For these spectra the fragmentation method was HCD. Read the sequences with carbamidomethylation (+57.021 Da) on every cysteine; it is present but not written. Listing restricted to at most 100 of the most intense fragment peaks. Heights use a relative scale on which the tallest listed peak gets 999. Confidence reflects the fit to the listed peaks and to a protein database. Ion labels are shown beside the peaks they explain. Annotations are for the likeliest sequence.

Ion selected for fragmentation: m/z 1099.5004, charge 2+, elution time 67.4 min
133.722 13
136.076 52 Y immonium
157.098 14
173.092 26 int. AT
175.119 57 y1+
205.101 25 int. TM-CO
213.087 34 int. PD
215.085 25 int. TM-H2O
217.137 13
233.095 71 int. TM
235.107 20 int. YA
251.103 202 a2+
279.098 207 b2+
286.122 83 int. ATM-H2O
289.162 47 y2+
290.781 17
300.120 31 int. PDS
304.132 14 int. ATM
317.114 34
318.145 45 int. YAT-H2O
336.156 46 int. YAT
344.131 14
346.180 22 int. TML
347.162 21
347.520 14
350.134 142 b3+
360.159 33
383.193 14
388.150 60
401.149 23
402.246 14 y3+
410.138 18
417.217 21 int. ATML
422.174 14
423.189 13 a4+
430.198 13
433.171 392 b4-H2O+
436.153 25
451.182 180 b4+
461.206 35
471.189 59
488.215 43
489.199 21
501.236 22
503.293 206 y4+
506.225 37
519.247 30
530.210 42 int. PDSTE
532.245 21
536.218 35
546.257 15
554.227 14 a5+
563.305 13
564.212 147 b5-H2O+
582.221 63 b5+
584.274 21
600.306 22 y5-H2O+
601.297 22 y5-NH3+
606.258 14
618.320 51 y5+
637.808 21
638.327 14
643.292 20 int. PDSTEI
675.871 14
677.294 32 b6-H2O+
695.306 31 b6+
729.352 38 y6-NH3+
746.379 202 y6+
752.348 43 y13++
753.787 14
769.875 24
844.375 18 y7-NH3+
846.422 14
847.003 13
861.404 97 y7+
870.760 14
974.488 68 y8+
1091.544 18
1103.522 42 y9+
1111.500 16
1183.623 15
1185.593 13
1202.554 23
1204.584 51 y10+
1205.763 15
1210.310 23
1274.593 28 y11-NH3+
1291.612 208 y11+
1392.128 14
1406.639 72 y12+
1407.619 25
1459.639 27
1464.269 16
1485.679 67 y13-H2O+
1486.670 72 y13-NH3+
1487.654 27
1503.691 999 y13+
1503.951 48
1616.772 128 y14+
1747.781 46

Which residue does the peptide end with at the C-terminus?
Arginine (R).

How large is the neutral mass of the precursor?
Mass (neutral) 2196.986 Da, computed as (m/z − 1.00728) × 2.

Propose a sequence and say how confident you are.
1. DYATMLPDSTEIDQDTINR | 99%

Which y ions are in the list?
y1, y2, y3, y4, y5, y6, y7, y8, y9, y10, y11, y12, y13 and y14.

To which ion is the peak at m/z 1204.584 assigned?
The ion y10+ gives the peak at m/z 1204.584; it corresponds to the last 10 residues (TEIDQDTINR), charge 1+.